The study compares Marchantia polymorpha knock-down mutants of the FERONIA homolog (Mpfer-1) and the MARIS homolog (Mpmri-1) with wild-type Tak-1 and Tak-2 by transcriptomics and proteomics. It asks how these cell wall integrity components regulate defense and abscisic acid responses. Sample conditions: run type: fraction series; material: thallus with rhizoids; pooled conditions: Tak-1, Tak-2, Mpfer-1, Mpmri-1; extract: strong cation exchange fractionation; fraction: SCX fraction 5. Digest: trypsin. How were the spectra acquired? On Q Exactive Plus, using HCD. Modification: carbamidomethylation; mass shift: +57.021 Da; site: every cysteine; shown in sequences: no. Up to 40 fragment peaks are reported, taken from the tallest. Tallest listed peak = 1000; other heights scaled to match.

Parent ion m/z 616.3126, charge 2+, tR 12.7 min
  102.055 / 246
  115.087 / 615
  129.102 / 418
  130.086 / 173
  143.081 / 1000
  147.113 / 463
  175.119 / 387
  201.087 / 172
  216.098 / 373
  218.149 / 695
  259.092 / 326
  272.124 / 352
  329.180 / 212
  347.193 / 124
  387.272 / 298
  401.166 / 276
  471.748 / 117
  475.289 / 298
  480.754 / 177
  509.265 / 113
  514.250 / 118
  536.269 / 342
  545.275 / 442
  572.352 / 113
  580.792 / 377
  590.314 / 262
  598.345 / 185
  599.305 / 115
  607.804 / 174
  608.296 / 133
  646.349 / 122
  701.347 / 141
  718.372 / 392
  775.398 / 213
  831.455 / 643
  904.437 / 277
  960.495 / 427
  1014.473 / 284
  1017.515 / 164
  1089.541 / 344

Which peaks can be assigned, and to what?
147.113  y1 +K
218.149  y2 +A
347.193  y3 +E
475.289  y4 +K
590.314  y5 +D
718.372  y6 +Q
831.455  y7 +L
960.495  y8 +E
480.754  y8++
1089.541  y9 +E
545.275  y9++
580.792  y10++ +A
143.081  b2 +AA
272.124  b3 +E
401.166  b4 +E
514.250  b5 +L
1014.473  b9
129.102  y1-H2O
130.086  y1-NH3
329.180  y3-H2O
701.347  y6-NH3
471.748  y8-H2O++
536.269  y9-H2O++
115.087  a2
607.804  p-NH3++
201.087  internal-AE
259.092  internal-EE
102.055  imm(E)

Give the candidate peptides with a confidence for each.
AAEELQDKEAK
Est. probability: 99%
Alternatives: none
Probable co-eluting peptide: TNLEEAEGNKK [z=2] - b2 216.098, y6 646.349, y7 775.398, y8 904.437, y9 1017.515